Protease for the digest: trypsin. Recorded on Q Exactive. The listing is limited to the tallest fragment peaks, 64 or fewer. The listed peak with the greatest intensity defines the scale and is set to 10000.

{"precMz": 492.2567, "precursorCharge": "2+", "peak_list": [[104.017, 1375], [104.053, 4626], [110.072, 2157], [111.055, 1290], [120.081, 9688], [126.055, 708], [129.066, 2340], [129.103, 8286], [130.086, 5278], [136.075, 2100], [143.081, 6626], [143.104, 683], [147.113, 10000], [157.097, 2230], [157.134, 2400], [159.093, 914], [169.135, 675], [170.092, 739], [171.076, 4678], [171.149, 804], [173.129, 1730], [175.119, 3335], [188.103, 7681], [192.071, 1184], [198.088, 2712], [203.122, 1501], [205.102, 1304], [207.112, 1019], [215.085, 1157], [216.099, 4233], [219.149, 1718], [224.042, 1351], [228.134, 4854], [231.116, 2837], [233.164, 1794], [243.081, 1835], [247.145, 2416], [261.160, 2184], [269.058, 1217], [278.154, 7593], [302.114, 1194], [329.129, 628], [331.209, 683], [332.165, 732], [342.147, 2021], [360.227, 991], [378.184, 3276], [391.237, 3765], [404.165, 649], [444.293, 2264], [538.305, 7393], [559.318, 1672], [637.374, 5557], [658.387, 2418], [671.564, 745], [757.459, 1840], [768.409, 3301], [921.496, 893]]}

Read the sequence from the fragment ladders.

The precursor ion (m/z 492.2567, charge 2+) has a neutral mass of 982.499 Da.

The y-ion series, read from the C-terminus, with a start of 19.018 (water plus a proton):
y1 147.113: +128.095 = K
y2 278.154: +131.041 = M
y3 391.237: +113.083 = L/I
y4 538.305: +147.068 = F
y5 637.374: +99.069 = V
y6 768.409: +131.035 = M
Between the last y ion and the whole peptide (MH+): 215.10 = a gap that could be N + T, or Q + S

The steps fix [215.10 Da]MVFLMK, where a mass stands for residues that they leave open. Each L may be isoleucine.

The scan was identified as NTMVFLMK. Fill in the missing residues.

- NT: calculated 215.091, observed 215.10
Peptide mass: 982.498 Da (calculated).

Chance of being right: 99%
Ion assignments: 104.05 (immonium M), 120.08 (immonium F), 129.10 (y1-H2O+), 130.09 (y1-NH3+), 147.11 (y1+), 188.10 (a2+), 198.09 (b2-H2O+), 203.12 (int(MV-CO)), 216.10 (b2+), 219.15 (int(VF-CO)), 231.12 (int(MV)), 233.16 (int(FL-CO)), 247.15 (int(VF)), 261.16 (int(FL)), 278.15 (y2+), 329.13 (b3-H2O+), 332.17 (int(TMV)), 360.23 (int(VFL)), 378.18 (int(MVF)), 391.24 (y3+), 538.31 (y4+), 637.37 (y5+), 768.41 (y6+)